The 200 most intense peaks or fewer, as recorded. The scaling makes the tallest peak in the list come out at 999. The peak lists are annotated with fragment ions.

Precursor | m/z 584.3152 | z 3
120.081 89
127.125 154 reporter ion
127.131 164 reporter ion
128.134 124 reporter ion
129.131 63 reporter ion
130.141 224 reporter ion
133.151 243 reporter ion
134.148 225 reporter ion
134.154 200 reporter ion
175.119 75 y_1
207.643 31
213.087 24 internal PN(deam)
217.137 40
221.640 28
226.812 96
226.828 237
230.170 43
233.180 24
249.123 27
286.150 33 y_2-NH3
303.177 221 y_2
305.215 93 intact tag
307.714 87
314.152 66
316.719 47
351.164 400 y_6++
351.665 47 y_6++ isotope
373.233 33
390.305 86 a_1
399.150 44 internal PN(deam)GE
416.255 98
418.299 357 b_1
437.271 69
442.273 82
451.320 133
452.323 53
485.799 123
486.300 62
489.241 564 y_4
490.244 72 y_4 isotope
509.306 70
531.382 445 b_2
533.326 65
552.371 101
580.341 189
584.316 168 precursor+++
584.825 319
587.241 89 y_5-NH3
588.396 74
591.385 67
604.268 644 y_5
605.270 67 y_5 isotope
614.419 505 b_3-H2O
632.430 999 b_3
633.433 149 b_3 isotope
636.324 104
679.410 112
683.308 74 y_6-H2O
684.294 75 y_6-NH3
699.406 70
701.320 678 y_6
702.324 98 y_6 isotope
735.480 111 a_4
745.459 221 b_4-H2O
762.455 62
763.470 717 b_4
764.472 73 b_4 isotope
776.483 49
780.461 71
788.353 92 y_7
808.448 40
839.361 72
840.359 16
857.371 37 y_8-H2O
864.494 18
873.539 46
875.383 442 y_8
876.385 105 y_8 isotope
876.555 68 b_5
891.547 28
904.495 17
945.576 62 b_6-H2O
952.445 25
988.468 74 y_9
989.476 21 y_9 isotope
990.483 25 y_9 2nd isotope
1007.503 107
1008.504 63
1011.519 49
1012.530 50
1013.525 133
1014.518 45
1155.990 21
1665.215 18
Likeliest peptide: (tmtpro)-LITMISSPN(deam)GEQR
Estimated confidence: low
Close rivals: (tmtpro)-LITMLSSPN(deam)GEQR (low)
Measured neutral mass: 1749.924 Da

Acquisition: Enzymatic digestion was performed using trypsin. Instrument for these spectra: Orbitrap Fusion Lumos.